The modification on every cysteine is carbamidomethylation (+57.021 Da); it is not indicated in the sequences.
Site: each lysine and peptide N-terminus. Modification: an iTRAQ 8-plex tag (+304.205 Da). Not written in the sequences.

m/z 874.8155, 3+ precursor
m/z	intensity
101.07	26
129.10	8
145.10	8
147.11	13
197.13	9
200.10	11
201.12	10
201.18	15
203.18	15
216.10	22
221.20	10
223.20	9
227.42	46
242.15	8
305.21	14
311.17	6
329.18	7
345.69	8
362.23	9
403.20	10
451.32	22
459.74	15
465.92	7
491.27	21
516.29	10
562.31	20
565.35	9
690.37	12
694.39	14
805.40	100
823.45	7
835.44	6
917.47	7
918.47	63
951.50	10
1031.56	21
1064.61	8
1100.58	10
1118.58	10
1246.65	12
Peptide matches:
#1 GEAQDLLSQIAQLQEENK	highly likely, 90%
Mods: only the fixed ones
Elemental formula: C98[13C]14H188N30[15N]2O39
Monoisotopic mass: 2621.4122 Da
Error: +4.8 ppm
From protein: RILP-like protein 1 (RILPL1, A0A8C2PIM9)
Protein positions: 114-131
Protein's organism: Capra hircus
Annotation:
b5	805.40
b6	918.47
Imm-Q	101.07
y1	451.32
internal-SQ	216.10
b7	1031.56
b2	491.27
b3	562.31
y3	694.39
tag ion	305.21
b9	1246.65
b4	690.37
internal-AQ	200.10
b8-18	1100.58
y5	951.50
b8	1118.58
b1	362.23
y2	565.35
internal-QI	242.15
y4	823.45

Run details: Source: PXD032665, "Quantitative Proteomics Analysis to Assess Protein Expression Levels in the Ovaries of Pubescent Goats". Derived from Capra hircus. The sample: strain: Anhui white goat; material: ovary; itraq mix: prepubertal and pubertal ovaries. Proteolysis: trypsin. The instrument was Q Exactive HF.